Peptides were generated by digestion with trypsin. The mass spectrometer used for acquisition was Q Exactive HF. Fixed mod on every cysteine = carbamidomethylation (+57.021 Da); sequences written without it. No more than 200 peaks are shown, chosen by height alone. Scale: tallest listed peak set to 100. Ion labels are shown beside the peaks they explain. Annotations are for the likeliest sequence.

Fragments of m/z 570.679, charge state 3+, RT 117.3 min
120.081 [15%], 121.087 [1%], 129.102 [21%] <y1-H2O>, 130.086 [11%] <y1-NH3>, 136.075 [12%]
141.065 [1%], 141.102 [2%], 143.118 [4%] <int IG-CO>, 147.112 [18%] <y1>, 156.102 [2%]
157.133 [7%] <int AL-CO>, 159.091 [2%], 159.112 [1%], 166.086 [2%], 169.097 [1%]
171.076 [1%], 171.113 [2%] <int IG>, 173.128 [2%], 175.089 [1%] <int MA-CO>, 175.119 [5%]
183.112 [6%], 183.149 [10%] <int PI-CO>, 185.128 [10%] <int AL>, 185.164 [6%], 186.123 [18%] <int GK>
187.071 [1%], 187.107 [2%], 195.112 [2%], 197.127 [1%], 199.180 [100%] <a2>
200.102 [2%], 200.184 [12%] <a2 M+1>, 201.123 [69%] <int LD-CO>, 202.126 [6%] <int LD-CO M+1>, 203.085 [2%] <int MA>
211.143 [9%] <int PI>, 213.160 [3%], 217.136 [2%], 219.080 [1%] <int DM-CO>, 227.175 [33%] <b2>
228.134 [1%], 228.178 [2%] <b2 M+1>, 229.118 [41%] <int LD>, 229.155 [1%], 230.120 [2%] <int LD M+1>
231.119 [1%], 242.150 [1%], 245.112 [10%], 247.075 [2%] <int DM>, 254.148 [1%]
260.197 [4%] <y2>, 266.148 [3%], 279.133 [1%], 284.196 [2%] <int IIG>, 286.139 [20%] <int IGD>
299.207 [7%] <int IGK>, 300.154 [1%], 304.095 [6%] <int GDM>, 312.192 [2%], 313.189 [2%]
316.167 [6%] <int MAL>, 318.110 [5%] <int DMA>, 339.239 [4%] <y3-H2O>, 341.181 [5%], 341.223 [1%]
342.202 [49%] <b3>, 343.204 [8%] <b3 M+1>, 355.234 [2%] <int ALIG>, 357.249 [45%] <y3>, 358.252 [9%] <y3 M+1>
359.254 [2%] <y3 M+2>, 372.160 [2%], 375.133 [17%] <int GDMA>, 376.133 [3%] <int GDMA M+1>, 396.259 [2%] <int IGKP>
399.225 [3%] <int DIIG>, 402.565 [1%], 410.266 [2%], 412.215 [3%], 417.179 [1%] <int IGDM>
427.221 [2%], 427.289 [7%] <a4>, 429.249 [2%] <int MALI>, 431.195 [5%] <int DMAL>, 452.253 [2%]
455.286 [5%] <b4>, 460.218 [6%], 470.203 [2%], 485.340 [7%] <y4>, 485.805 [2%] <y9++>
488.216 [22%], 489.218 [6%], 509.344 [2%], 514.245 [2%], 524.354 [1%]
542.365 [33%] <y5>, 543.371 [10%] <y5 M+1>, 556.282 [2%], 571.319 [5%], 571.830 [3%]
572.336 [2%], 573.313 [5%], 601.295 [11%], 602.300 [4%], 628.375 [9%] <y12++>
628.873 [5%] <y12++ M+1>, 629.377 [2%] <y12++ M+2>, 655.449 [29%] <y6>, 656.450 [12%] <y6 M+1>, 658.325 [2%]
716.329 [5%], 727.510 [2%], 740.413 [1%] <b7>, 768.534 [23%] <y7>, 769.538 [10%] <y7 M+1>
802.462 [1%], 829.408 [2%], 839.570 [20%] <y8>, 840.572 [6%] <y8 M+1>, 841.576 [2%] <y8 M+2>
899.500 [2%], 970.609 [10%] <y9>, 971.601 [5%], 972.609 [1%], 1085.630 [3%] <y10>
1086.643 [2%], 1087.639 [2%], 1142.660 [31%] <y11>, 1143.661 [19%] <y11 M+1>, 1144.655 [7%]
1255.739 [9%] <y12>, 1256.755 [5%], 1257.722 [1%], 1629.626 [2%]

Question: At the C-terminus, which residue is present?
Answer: K, that is, lysine.

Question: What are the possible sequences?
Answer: LLDIIGDMALIGKPIK
Estimated probability: 0.99
Next best: nothing close

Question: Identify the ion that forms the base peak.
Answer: m/z 199.180 corresponds to a2, i.e. the first 2 residues (LL), charge 1+, minus CO.

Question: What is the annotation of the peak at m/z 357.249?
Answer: m/z 357.249 = y3; the last 3 residues (PIK), charge 1+.